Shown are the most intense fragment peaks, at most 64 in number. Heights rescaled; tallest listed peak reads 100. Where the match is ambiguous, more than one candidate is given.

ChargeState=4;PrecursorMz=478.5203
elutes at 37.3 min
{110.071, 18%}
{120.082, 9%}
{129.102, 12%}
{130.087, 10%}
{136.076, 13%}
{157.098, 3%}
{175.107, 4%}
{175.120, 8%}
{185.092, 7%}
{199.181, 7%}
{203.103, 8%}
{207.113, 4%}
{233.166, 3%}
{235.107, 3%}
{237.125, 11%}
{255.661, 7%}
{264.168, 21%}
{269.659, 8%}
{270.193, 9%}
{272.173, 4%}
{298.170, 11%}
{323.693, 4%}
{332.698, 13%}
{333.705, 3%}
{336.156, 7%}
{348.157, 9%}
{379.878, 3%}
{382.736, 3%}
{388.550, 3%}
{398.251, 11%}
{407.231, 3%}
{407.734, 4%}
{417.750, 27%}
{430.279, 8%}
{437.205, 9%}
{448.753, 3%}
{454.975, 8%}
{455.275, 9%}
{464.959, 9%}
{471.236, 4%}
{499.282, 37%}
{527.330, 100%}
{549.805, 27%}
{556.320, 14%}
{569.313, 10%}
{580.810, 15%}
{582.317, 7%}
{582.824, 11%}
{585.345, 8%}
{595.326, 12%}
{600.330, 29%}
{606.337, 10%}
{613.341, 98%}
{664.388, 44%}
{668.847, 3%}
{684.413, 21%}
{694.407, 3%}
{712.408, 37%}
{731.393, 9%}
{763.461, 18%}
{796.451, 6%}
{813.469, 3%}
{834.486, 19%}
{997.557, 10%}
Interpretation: RLQGTGVTTYAVHPGVVR
How sure: near certain
Calculated mass: 1910.0486 Da | Backbone bonds with an ion: 14 of 17 | Stretches of unproven order: R1-L2, G15-V17
Annotated peaks: 527.330 -> y5; 613.341 -> b6; 664.388 -> y6; 499.282 -> y9^2; 712.408 -> b7; 600.330 -> y11^2; 549.805 -> y10^2; 417.750 -> y8^2; 264.168 -> y5^2; 684.413 -> a7; 834.486 -> y8; 763.461 -> y7; 110.071 -> imm H; 556.320 -> b5; 332.698 -> y6^2; 136.076 -> imm Y; 129.102 -> int(GV-28); 595.326 -> b6-18; 398.251 -> b3; 298.170 -> b6-18^2; 997.557 -> y9; 455.275 -> b4; 437.205 -> int(TTYA); 270.193 -> b2; 430.279 -> y4; 203.103 -> int(TT); 175.120 -> y1; 269.659 -> b5-18^2; 585.345 -> a6; 336.156 -> int(TYA); 185.092 -> int(TT-18); 175.107 -> int(TT-28); 471.236 -> int(YAVH); 407.734 -> b8^2 M+1; 207.113 -> int(YA-28); 407.231 -> b8^2; 448.753 -> b9-18^2; 235.107 -> int(YA); 157.098 -> int(GV)

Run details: Species of origin: Homo sapiens. The proteins underwent trypsin digestion. MS2 fragmentation method: HCD.